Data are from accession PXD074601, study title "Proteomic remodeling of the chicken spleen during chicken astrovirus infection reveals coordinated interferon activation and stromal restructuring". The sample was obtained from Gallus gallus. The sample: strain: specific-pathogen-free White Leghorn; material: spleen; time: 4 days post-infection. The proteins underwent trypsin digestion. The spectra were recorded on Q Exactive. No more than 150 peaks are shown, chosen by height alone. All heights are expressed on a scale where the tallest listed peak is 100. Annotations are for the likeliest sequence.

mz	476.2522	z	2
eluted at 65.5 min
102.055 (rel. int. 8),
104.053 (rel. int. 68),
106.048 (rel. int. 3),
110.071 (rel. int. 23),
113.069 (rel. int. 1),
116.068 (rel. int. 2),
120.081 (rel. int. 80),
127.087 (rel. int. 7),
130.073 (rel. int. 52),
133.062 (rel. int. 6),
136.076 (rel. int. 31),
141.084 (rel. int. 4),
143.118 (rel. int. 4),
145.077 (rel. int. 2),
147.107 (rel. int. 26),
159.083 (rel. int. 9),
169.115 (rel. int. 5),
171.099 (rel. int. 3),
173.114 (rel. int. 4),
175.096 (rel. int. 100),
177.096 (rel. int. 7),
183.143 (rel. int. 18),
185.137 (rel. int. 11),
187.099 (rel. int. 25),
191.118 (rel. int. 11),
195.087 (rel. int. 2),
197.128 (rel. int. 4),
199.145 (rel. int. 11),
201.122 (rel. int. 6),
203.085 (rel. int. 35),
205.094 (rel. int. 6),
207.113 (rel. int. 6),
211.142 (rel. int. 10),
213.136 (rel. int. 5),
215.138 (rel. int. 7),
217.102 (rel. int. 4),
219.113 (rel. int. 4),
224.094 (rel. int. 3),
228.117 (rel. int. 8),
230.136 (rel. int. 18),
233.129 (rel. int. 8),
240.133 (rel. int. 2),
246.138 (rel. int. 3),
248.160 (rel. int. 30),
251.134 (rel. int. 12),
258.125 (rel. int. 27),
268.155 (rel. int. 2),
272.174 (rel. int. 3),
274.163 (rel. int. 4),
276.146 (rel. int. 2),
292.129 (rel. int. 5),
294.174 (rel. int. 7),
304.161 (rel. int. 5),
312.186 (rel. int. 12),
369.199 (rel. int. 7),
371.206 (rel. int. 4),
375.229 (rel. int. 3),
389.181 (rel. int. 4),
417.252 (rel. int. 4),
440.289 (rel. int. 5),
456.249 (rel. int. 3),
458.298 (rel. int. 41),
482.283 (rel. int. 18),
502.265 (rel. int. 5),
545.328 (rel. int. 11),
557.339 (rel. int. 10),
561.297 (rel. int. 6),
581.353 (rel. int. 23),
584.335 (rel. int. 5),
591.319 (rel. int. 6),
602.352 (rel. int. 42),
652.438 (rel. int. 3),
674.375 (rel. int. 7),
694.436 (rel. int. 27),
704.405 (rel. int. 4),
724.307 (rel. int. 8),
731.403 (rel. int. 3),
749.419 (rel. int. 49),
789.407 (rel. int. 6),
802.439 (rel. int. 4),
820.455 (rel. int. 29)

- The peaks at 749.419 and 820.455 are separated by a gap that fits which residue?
  The interval measures 71.036 and matches alanine (A), residue mass 71.037.

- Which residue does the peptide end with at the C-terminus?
  Lysine, K.

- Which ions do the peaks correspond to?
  {"248.16": "y2 +TK", "458.30": "y4 +PI", "545.33": "y5 +S", "602.35": "y6 +G", "749.42": "y7 +F", "820.46": "y8 +A", "203.09": "b2 +MA", "440.29": "y4-18", "584.34": "y6-18", "731.40": "y7-18", "802.44": "y8-18", "292.13": "int. FGS", "389.18": "int. FGSP", "104.05": "immonium M", "120.08": "immonium F"}

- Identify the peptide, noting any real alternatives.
  MAFGSPITK
Chance of being right: 99%
Also possible: none

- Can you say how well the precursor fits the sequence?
  The expected m/z is 476.2520, making the error +0.3 ppm.

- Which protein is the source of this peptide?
  Short-chain specific acyl-CoA dehydrogenase, mitochondrial (ACADS, Q5ZL56), residues 302 to 310.